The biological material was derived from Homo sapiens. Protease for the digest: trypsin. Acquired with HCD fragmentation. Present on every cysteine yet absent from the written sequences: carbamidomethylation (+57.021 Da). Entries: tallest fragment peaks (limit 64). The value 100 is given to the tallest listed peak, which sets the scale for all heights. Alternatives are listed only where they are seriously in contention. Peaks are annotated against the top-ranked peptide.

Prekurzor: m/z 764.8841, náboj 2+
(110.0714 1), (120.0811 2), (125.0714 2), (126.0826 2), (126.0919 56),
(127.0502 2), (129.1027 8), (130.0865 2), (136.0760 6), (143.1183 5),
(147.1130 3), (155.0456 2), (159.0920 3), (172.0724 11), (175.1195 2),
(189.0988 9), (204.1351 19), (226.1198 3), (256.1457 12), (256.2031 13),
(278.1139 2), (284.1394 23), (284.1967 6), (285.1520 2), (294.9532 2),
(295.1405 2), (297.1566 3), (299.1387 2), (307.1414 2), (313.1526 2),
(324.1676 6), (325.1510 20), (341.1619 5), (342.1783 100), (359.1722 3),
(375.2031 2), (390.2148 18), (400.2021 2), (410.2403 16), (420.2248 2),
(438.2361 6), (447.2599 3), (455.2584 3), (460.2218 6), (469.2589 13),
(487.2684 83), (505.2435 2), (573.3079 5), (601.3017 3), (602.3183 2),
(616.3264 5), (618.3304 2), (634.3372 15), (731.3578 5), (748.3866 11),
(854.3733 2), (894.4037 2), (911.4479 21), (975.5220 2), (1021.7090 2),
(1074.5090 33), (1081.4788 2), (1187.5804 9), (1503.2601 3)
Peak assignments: 147.11 is y1 | 204.14 is y2 | 390.21 is y3 | 487.27 is y4 | 634.34 is y5 | 748.39 is y6 | 911.45 is y7 | 1074.51 is y8 | 1187.58 is y9 | 342.18 is b3 | 455.26 is b4 | 618.33 is b5 | 129.10 is y1-H2O | 130.09 is y1-NH3 | 469.26 is y4-H2O | 731.36 is y6-NH3 | 324.17 is b3-H2O | 325.15 is b3-NH3 | 438.24 is b4-NH3 | 601.30 is b5-NH3 | 256.15 is internal PW-CO | 278.11 is internal YN | 284.14 is internal PW | 341.16 is internal PWG | 359.17 is internal NFP | 120.08 is imm. F | 136.08 is imm. Y | 159.09 is imm. W
Ranked matches:
* (+42.01)-GNKLYYNFPWGK	uncertain
* GNK(+42.01)LYYNFPWGK	uncertain
Precursor neutral mass: 1527.754 Da